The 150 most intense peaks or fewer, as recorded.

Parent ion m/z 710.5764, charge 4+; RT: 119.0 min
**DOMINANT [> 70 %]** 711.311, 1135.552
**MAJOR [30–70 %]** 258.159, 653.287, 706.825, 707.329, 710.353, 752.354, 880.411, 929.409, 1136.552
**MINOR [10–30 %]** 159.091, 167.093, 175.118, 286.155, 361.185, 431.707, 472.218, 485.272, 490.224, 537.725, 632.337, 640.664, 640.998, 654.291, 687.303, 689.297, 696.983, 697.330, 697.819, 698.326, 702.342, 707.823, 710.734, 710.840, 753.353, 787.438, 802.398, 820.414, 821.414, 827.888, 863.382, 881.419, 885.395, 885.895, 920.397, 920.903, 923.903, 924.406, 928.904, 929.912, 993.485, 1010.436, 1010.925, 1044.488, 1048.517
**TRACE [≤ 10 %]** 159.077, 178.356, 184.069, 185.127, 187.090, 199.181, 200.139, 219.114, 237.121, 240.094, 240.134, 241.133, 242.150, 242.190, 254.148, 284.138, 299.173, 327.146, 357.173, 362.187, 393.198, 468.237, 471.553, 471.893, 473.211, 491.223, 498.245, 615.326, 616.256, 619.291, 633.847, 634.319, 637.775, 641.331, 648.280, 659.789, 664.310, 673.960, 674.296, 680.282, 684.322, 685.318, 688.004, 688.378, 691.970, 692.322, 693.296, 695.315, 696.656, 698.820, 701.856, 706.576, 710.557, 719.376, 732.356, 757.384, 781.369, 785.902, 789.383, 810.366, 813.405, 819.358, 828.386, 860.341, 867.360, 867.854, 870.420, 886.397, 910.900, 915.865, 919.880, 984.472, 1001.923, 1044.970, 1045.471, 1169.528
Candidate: unassigned

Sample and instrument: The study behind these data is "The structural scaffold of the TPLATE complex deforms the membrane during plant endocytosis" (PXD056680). Organism(s): Arabidopsis thaliana. The peptides result from digestion with trypsin.